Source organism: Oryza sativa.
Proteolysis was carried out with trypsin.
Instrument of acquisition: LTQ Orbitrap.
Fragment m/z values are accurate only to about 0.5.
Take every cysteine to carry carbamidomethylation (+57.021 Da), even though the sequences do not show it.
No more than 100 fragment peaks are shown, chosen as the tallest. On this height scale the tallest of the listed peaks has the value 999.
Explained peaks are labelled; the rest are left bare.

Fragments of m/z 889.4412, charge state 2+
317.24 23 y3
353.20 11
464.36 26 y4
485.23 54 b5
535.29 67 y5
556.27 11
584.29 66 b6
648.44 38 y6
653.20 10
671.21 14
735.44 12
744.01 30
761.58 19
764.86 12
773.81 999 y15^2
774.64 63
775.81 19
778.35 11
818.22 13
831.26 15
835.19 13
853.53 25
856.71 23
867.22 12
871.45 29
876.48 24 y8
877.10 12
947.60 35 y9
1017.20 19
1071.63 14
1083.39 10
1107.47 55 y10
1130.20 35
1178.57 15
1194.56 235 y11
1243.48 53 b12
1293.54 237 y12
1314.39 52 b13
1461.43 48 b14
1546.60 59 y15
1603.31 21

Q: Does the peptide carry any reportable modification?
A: The answer is no.

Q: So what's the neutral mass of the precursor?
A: 1776.868 Da = 2 × (m/z − 1.00728).

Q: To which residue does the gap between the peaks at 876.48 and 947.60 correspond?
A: Peak-to-peak difference 71.12; matches alanine (A), residue mass 71.04.

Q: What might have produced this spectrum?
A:
#1 ACPGVVSCADIIAFAAR [very strong]

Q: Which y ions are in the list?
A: y3, y4, y5, y6, y8, y9, y10, y11, y12 and y15.